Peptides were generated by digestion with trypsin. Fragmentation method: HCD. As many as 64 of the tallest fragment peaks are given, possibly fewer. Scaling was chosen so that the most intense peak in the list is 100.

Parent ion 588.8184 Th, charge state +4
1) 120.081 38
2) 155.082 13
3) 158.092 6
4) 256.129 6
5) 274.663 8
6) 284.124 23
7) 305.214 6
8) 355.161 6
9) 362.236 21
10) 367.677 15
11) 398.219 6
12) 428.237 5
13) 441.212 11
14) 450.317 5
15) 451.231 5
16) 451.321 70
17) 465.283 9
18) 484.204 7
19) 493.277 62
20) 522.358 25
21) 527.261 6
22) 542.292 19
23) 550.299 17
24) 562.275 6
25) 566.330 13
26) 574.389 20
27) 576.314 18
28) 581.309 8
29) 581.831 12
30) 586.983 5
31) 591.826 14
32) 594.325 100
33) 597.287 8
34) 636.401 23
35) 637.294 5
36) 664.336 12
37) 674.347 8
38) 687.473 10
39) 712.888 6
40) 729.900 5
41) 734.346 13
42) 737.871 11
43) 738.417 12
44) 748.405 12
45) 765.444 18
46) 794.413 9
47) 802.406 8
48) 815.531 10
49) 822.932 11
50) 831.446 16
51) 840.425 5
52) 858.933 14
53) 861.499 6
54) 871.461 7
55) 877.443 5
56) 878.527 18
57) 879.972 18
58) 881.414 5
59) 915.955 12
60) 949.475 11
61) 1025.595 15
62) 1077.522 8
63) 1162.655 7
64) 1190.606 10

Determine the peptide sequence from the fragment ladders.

Precursor record: m/z 588.8184 | charge 4+ | neutral mass 2351.244 Da.

y series, read from the C-terminus, starting from water plus a proton (19.018):
y1 451.321: +432.303 = K(+304.21)
y2 522.358: +71.037 = A
y3 636.401: +114.043 = N
y4 765.444: +129.043 = E
y5 878.527: +113.083 = L/I
y6 1025.595: +147.068 = F
y7 1162.655: +137.060 = H
Mass difference, last y ion to MH+: 1189.60 = a gap, not read here

b ions: N-terminus first, starting mass one proton (1.007):
b1 362.236: +361.229 = G with the terminal +304.21
b2 493.277: +131.041 = M
b3 594.325: +101.048 = T
b5 748.405: +154.080 = a gap that may be G + P (this step gives no order)
b6 877.443: +129.038 = E
b8 1077.522: +200.079 = a gap that may be A + E (this step gives no order)
b9 1190.606: +113.084 = L/I

Partial sequence: [TMTpro]-GMT[gap 154.080]E[gap 200.079]LHFLENAK[TMTpro]. Read L as L or I.

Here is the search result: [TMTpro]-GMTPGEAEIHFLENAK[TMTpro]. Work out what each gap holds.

PG accounts for the 154.080 gap (calc. 154.074).
AE accounts for the 200.079 gap (calc. 200.080).
Total: 2351.244 Da calculated, 2351.244 Da from the precursor.

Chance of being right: 0.99
Ion assignments:
| m/z | ion |
|---|---|
| 120.081 | imm F |
| 155.082 | internal-PG |
| 256.129 | internal-TPG |
| 284.124 | internal-PGE |
| 305.214 | whole tag |
| 355.161 | internal-PGEA |
| 362.236 | b1 |
| 398.219 | internal-IHF |
| 451.231 | internal-AEIH |
| 451.321 | y1 |
| 465.283 | a2 |
| 484.204 | internal-PGEAE |
| 493.277 | b2 |
| 522.358 | y2 |
| 527.261 | internal-EIHF |
| 566.330 | a3 |
| 576.314 | b3-H2O |
| 581.831 | y7++ |
| 586.983 | y13+++ |
| 594.325 | b3 |
| 597.287 | internal-PGEAEI |
| 636.401 | y3 |
| 664.336 | b10++ |
| 729.900 | y10-NH3++ |
| 737.871 | b11++ |
| 738.417 | y10++ |
| 748.405 | b5 |
| 765.444 | y4 |
| 794.413 | b12++ |
| 822.932 | y12-NH3++ |
| 831.446 | y12++ |
| 858.933 | b13++ |
| 861.499 | y5-NH3 |
| 871.461 | y13-NH3++ |
| 877.443 | b6 |
| 878.527 | y5 |
| 879.972 | y13++ |
| 915.955 | b14++ |
| 1025.595 | y6 |
| 1077.522 | b8 |
| 1162.655 | y7 |
| 1190.606 | b9 |